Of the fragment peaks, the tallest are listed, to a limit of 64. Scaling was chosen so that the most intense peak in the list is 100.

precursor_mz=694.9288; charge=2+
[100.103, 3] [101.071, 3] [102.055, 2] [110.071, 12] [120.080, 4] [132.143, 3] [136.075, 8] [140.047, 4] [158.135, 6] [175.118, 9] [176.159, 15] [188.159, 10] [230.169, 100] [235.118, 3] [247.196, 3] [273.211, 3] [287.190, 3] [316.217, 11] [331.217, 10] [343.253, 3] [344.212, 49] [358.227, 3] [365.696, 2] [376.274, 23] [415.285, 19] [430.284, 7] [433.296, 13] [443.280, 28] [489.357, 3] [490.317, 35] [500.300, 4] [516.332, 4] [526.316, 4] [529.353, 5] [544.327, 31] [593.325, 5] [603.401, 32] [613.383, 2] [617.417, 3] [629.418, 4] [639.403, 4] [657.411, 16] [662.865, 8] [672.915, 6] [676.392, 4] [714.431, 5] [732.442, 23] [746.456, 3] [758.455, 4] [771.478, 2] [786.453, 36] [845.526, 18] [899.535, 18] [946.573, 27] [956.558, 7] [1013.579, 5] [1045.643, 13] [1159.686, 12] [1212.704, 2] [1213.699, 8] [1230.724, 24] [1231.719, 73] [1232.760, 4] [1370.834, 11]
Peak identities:
- y1 +K[TMT6plex], 376.274
- y2 +G, 433.296
- y3 +G, 490.317
- y4 +L, 603.401
- y5 +E, 732.442
- y6 +L, 845.526
- y7 +T, 946.573
- y8 +V, 1045.643
- b1 +[TMT6plex]-N, 344.212
- b2 +V, 443.280
- b3 +T, 544.327
- b4 +L, 657.411
- b5 +E, 786.453
- b6 +L, 899.535
- b7 +G, 956.558
- b8 +G, 1013.579
- y5-H2O, 714.431
- b3-H2O, 526.316
- b4-H2O, 639.403
- a1, 316.217
- a2, 415.285
- a3, 516.332
- a4, 629.418
- a5, 758.455
- immonium E, 102.055
- cleaved tag, 230.169
Putative IDs:
* [TMT6plex]-NVTLELGGK[TMT6plex] - 0.99
Mods: a TMT 6/10/11-plex tag on the N-terminus and a TMT 6/10/11-plex tag on K9
Molecular formula: C56[13C]8H111N13[15N]2O18
Calculated mass: 1387.8441 Da
Cleavages seen: 8 of 8
Protein: Aldehyde dehydrogenase domain-containing protein (NEMVEDRAFT_v1g179476, A7RLS5)
Location: 287-295
Taxon: Nematostella vectensis
Measured neutral mass: 1387.843 Da
Residues the ladder does not order: none

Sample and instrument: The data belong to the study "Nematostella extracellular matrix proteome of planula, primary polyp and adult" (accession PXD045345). In terms of species, the sample is from Nematostella vectensis. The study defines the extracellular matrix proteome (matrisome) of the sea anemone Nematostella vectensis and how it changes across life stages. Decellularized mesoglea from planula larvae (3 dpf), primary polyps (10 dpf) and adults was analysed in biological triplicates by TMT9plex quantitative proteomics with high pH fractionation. Sample conditions: material: decellularized mesoglea (extracellular matrix). Enzyme used for proteolysis: trypsin. Mass spectrometer: Q Exactive.